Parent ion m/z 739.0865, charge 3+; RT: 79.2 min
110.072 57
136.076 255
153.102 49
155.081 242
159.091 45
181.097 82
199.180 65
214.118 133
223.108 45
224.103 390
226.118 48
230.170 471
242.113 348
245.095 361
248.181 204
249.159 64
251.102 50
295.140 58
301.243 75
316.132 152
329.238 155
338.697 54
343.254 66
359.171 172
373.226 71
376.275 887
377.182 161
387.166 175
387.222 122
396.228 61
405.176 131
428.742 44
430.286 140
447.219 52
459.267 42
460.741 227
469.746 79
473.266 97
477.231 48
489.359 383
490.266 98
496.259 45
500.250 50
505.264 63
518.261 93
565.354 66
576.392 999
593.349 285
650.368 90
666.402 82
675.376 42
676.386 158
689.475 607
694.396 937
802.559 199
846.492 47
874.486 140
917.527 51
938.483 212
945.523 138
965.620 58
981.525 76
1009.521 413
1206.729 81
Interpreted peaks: 136.08 (imm Y), 155.08 (internal PG), 223.11 (internal SY-CO), 224.10 (internal PGS-H2O), 226.12 (internal APG), 230.17 (cleaved tag), 242.11 (internal PGS), 245.10 (internal PM[+15.9949]), 251.10 (internal SY), 301.24 (a1), 316.13 (internal PM[+15.9949]A), 329.24 (b1), 376.28 (y1), 405.18 (internal PGSY), 430.29 (b2), 489.36 (y2), 518.26 (internal PGSYL), 565.35 (a3), 576.39 (y3), 593.35 (b3), 666.40 (a4), 676.39 (b4-H2O), 689.48 (y4), 694.40 (b4), 802.56 (y5), 874.49 (b6-CH4SO), 938.48 (b6), 945.52 (b7-CH4SO), 965.62 (y6), 981.53 (a7), 1009.52 (b7), 1206.73 (y9)
Candidate: [+229.1629]-VTYTPM[+15.9949]APGSYLISIK[+229.1629], 0.99
Calculated mass: 2214.2376 Da
Share of listed intensity explained: 76%
Bond coverage: 12 of 15
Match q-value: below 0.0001
Protein match: Filamin-A (Flna, Q8BTM8)
Protein's organism: Mus musculus
Observed mass: 2214.238 Da

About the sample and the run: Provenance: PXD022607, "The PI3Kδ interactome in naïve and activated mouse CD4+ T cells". The sample analysed here came from Mus musculus. Affinity purification of biotin-tagged PI3K p110δ from primary mouse CD4+ T cells, compared with control purifications from BirA-only mice, identifies the p110δ interactome. Purifications from unstimulated and TCR-stimulated cells were compared, and the interactome of naïve CD4+ T cells was compared with that of IL-2-expanded T cell blasts. Three independent experiments were TMT10plex-labelled and pooled. Experimental condition: material: CD4+ T cell blasts; extract: streptavidin affinity purification; mixed: p110δ-AviTag vs control pull-down, unstimulated vs TCR-stimulated. Enzyme: trypsin. Precursors were fragmented using HCD; instrument: Q Exactive Plus.